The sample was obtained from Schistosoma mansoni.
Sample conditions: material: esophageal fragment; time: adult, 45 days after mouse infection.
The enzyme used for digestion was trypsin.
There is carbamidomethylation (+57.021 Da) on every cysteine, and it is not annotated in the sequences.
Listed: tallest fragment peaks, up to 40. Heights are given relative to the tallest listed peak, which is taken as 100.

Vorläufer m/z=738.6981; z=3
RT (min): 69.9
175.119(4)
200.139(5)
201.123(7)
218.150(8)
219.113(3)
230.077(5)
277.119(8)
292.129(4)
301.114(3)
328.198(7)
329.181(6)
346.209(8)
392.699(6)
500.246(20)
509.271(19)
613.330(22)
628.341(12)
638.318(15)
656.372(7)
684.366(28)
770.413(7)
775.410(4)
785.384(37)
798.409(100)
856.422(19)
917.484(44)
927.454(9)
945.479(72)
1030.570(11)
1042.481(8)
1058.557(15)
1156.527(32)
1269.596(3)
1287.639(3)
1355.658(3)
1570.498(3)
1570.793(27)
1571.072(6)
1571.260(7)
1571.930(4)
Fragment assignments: {"y2 +AK": 218.150, "y3 +Q": 346.209, "y4 +Y": 509.271, "y5 +E": 638.318, "y6 +F": 785.384, "y7 +A": 856.422, "y8 +A": 927.454, "y9 +D": 1042.481, "y10 +N": 1156.527, "y11 +I": 1269.596, "b4": 500.246, "b5 +L": 613.330, "b6 +A": 684.366, "b7 +N": 798.409, "b8 +F": 945.479, "b9 +I": 1058.557, "b11 +ND": 1287.639, "y2-H2O": 200.139, "y2-NH3": 201.123, "y3-H2O": 328.198, "y3-NH3": 329.181, "a6": 656.372, "a7": 770.413, "a8": 917.484, "a9": 1030.570, "internal AF": 219.113, "internal ND": 230.077, "internal FE": 277.119, "internal YQ": 292.129, "internal NDA": 301.114}
ID: RDIDLANFINDAAFEYQAK (0.99)
PTMs: none; Theoretical neutral mass: 2213.0753 Da; Share of listed intensity explained: 87%; Bond coverage: 14 of 18; Organism: Schistosoma mansoni; Neutral mass: 2213.072 Da